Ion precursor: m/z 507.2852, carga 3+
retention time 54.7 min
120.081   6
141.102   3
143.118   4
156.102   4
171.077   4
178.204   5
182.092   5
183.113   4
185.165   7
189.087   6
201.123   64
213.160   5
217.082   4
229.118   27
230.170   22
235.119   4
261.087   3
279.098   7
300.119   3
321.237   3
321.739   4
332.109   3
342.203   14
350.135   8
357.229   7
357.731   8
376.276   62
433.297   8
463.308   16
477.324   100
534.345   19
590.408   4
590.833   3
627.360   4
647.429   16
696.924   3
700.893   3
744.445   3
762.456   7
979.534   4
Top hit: DILVTSEDGITK[TMT6plex] 0.99
Formula: C63[13C]4H115N14[15N]O24
Monoisotopic mass: 1518.8344 Da
Mass error: -0.4 ppm
Bond coverage: 7 of 11
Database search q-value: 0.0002
Precursor neutral mass: 1518.834 Da
Residues whose order the peaks leave open: D1-I2, V4-E7
Interpreted peaks:
mz,ion
171.077,int. TS-H2O
185.165,int. LV-CO
189.087,int. TS
201.123,a2
213.160,int. LV
217.082,int. SE
229.118,b2
230.170,intact tag
332.109,int. SED
342.203,b3
376.276,y1
477.324,y2
590.408,y3
647.429,y4
744.445,y5-H2O
762.456,y5

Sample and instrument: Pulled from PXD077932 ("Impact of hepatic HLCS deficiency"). The biological material was derived from Mus musculus. Sample details: run type: fraction series; material: liver; genotype: Hlcs floxed; time: 24 h fasted; tmt mix: eGFP-injected control and iCre-injected Hlcs liver knockout; fraction: 11. The digestion used trypsin. Run on Orbitrap Fusion Lumos, fragmented with HCD.